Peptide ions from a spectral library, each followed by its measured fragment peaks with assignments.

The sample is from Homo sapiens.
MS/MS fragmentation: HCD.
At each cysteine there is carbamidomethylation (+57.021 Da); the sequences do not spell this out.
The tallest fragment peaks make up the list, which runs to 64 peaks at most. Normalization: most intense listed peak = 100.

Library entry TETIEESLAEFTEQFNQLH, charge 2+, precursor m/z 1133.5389
110.072 14 immonium H
117.830 5
120.082 7 immonium F
120.239 5
133.633 6
153.492 6
156.078 48 y1
160.121 7
184.804 6
185.092 7
187.145 14 int. TI-28
194.517 9
203.103 8 a2
215.139 12 int. TI
231.100 41 b2
248.255 7
251.555 8
259.094 16 int. EE
259.720 7
269.163 15 y2
314.136 61 b3-18
332.148 50 b3
337.254 9
342.700 8
358.294 9
390.181 10 int. QFN
397.220 10 y3
427.221 39 b4-18
434.970 12
445.230 20 b4
483.218 11
511.263 50 y4
542.252 15
574.277 11 b5
609.327 14
609.622 10
645.753 13
658.334 46 y5
663.304 12
667.304 12
685.305 11 b6-18
690.362 13
708.259 11
756.383 14
769.369 16 y6-17
772.345 15 b7-18
786.396 15 y6
843.375 12
915.438 35 y7
939.440 10
956.460 15 b9-18
1016.482 75 y8
1018.477 15 y17^2
1163.552 69 y9
1274.581 16 y10-18
1292.606 44 y10
1293.598 51 y10 13C
1363.638 100 y11
1456.358 15
1477.735 15
1564.749 21
1759.003 13
ID confidence: confident

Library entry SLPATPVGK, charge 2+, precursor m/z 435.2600
128.107 1
129.102 6 y1-18
130.086 2 y1-17
141.102 9 int. PA-28
147.113 4 y1
169.097 12 int. PA
169.134 2 int. PV-28
173.128 68 a2
175.119 1
186.124 4 y2-18
187.108 1 y2-17
197.129 2 int. PV
199.107 1 int. TP
201.123 12 b2
204.134 10 y2
208.953 2
210.950 5
212.947 1
213.160 1
226.119 1
242.149 2 y5-18^2
252.134 1 int. PAT-18
254.150 2 int. PVG
270.145 10 int. PAT
272.160 2
298.175 1 b3
303.202 2 y3
313.185 2
322.917 2
323.172 3
326.195 17 y7-18^2
335.200 100 y7^2
382.245 2 y4-18
400.255 31 y4
426.773 2
438.271 1
448.254 2
466.265 4 int. PATPV
483.291 4 y5-18
501.303 19 y5
505.279 3
523.287 2 int. PATPVG
541.297 1
554.331 5 y6-18
559.282 3
572.340 19 y6
651.384 5 y7-18
669.392 47 y7
725.429 8
743.443 2
ID confidence: confident

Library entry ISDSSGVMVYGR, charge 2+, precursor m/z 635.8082
120.081 2
129.103 2
133.740 1
136.076 12 immonium Y
145.717 2
147.114 2
150.029 2
155.119 2
157.061 2 int. SS-18
158.093 2 y1-17
162.650 1
173.129 43 a2
175.071 4 int. SS
175.119 5 y1
183.114 4 b2-18
201.123 35 b2
203.066 13 int. SD
215.115 2 y2-17
232.141 17 y2
243.135 2
270.144 2
272.088 9 int. SDS-18
290.097 14 int. SDS
294.951 14
298.140 12 b3-18
298.614 2
309.161 2
313.153 3
316.149 14 b3
323.670 5
329.109 4
341.106 3
358.162 2
359.120 4
375.176 3
378.177 4 y3-17
395.204 42 y3
403.182 8 b4
416.141 2
446.187 3
469.232 2 y9-18^2
494.274 26 y4
504.726 2
515.208 4
533.220 8
549.279 4
567.284 3
614.272 3
625.314 85 y5
628.290 3 b7-18
646.332 32
724.380 21 y6
728.324 3
774.381 3
781.402 80 y7
868.436 72 y8
875.438 8
955.467 63 y9
1053.470 5 y10-17
1070.496 99 y10
1139.508 12 y11-18
1139.744 3
1157.530 100 y11
1167.513 3
ID confidence: confident

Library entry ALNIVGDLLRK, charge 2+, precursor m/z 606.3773
157.134 27 a2
175.119 2
183.113 2
185.128 24 b2
200.122 1
200.139 23 int. LN-28
228.134 17 int. LN
254.149 2
256.128 2
271.176 2 a3
299.171 75 b3
303.214 3 y2
327.204 4 int. NIV
341.217 2 int. LNI
353.218 1
367.233 4
369.211 2
381.213 1
384.260 21 a4
398.239 6
400.751 5 y7^2
401.287 3
412.255 22 b4
416.300 4 y3
457.295 3 y8^2
466.304 6
483.328 2 a5
494.297 2 b5-17
505.805 2 y9-17^2
511.323 3 b5
514.316 14 y9^2
529.382 21 y4
551.323 1 b6-17
555.323 3
570.857 6 y10^2
573.334 9
576.350 1
597.865 3 parent-17^2
644.408 8 y5
654.391 3
672.404 12
683.417 3 y6-18
684.411 3
701.430 83 y6
782.493 3 y7-18
783.481 3
785.490 2
800.498 100 y7
810.480 2
899.531 3
913.582 21 y8
1010.603 3 y9-17
1027.626 25 y9
ID confidence: confident